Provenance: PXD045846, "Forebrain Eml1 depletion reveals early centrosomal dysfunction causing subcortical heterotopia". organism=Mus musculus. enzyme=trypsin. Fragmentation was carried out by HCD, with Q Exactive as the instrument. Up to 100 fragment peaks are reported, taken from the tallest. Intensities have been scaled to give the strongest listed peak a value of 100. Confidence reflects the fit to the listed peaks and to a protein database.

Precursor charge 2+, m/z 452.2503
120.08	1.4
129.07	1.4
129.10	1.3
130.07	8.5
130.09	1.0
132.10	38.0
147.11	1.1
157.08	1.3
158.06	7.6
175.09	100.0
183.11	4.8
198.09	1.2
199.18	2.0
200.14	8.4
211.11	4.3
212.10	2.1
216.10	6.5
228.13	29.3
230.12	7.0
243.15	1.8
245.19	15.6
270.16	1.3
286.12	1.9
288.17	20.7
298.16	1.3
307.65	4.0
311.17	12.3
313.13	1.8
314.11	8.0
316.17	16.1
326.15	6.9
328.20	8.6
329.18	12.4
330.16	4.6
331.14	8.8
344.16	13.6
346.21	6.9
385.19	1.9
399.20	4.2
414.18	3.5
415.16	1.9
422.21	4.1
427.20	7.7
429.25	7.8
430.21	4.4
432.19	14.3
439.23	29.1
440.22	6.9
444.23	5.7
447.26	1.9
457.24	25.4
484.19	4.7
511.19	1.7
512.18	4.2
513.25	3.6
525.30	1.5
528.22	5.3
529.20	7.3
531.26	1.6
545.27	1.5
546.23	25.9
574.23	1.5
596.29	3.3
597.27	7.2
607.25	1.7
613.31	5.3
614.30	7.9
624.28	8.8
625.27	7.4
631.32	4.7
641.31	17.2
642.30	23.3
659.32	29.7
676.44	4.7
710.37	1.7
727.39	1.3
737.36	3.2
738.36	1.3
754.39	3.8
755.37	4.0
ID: QKAEMALL 90%
PTMs: none
Precursor error: -3.9 ppm
Share of listed intensity explained: 38%
Bonds covered: 4 of 7
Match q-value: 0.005
Organism: Mus musculus
Neutral mass: 902.486 Da
Order not fixed by the main ion series: Q1-A3, M5-A6
Assignments:
- 132.10: y1
- 659.32: b6
- 439.23: b4-H2O
- 457.24: b4
- 642.30: b6-NH3
- 641.31: b6-H2O
- 316.17: int. MAL
- 245.19: y2
- 329.18: int. KAE
- 311.17: b3-NH3
- 328.20: b3
- 429.25: a4
- 440.22: b4-NH3
- 631.32: a6
- 330.16: b6++
- 755.37: b7-NH3
- 754.39: b7-H2O
- 447.26: y4